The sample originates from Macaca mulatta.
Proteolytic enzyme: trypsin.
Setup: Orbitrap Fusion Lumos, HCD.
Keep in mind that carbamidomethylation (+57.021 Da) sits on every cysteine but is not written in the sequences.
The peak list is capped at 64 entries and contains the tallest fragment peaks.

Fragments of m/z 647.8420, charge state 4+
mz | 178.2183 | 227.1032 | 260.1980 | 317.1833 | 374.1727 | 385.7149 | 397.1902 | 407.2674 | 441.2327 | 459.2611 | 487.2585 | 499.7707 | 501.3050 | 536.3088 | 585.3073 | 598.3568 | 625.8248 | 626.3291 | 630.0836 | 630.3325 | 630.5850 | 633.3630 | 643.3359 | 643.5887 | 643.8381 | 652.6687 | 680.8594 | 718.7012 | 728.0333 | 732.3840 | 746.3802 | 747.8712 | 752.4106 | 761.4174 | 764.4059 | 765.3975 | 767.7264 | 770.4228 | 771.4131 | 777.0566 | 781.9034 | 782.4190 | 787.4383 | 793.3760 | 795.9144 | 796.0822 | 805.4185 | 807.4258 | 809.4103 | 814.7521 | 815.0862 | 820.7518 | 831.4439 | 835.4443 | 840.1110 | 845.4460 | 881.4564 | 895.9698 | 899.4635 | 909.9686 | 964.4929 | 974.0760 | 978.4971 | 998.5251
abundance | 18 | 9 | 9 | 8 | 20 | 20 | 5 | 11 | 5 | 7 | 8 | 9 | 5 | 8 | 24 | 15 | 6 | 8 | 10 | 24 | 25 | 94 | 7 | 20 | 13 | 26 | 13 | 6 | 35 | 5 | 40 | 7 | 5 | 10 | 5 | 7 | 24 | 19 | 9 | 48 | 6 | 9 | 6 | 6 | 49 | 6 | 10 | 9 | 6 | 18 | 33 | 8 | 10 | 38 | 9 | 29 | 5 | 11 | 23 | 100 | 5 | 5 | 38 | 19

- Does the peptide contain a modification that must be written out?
  No reportable modification.

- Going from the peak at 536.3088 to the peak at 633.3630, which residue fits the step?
  Gap of 97.0542 observed, consistent with residue mass 97.0528 for proline (P).

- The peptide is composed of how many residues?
  It has 23 residues.

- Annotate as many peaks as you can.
  y2 +LK	260.1980
y3 +F	407.2674
y4 +E	536.3088
y5 +P	633.3630
y5++	317.1833
y6 +H	770.4228
y6++	385.7149
y7 +E	899.4635
y8 +V	998.5251
y8++	499.7707
y15+++	585.3073
y21+++	807.4258
y22++++ +P	630.0836
b8	835.4443
b13++	680.8594
b14++ +M	746.3802
b15++ +V	795.9144
b16++ +V	845.4460
b17++ +E	909.9686
b18++ +H	978.4971
b18+++	652.6687
b20+++ +PE	728.0333
b21+++ +F	777.0566
b22+++ +L	814.7521
y6-H2O	752.4106
y7-H2O	881.4564
y7-H2O++	441.2327
p-H2O++++	643.3359
p-NH3++++	643.5887
int(PE)	227.1032
int(PEF)	374.1727
int(PEFL)	487.2585
y22++++ 13C	630.3325
y22++++ 13C2	630.5850
p-NH3++++ 13C	643.8381
b22+++ 13C	815.0862

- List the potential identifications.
  APQGRVPEARPNSMVVEHPEFLK - near certain, 99%